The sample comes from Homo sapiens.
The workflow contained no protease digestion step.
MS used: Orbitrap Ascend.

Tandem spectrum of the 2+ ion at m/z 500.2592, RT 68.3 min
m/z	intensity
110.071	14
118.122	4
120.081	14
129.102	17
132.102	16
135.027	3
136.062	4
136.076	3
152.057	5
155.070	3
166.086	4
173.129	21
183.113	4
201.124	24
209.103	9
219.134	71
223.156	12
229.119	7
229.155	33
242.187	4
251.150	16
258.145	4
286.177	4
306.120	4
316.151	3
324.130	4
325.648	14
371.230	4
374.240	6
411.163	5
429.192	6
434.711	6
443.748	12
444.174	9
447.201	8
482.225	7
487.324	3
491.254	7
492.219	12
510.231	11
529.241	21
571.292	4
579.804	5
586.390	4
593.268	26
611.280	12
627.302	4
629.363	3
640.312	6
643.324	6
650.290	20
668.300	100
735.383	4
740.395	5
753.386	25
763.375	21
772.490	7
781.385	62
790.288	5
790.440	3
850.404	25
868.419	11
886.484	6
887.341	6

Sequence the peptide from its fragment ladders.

The precursor's neutral mass is 998.504 Da, given m/z 500.2592 and charge 2+.

Beginning at a proton (1.007), read the b ions from the N-terminus:
b2 209.103: +208.096 = maybe A + H; order not shown
b3 324.130: +115.027 = D
b4 411.163: +87.033 = S
b5 510.231: +99.068 = V
b6 611.280: +101.049 = T
b7 668.300: +57.020 = G
b8 781.385: +113.085 = L/I
b9 868.419: +87.034 = S
Delta (MH+ - H2O - last b): 113.08 = L/I

Partial sequence: <208.096>DSVTGLSL. I and L are not distinguished.

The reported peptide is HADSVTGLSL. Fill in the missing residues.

HA accounts for the 208.096 gap (calc. 208.096).
Calculated mass 998.503 Da; observed 998.504 Da.

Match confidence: 99%
Peak identities: 668.300 is b7; 219.134 is y2; 781.385 is b8; 593.268 is b6-H2O; 753.386 is a8; 850.404 is b9-H2O; 201.124 is y2-H2O; 763.375 is b8-H2O; 650.290 is b7-H2O; 132.102 is y1; 325.648 is b7-H2O^2+; 110.071 is imm. H; 492.219 is b5-H2O; 611.280 is b6; 510.231 is b5; 868.419 is b9; 209.103 is b2; 491.254 is precursor-H2O^2+; 434.711 is b9^2+; 411.163 is b4; 258.145 is int. VTG; 324.130 is b3; 306.120 is b3-H2O; 371.230 is y4-H2O
Probable co-eluting peptide: VESVVIKNL, charge 2, m/z 500.81; its peaks: 229.119 is b2; 316.151 is b3; 374.240 is y3; 487.324 is y4; 586.390 is y5; 772.490 is y7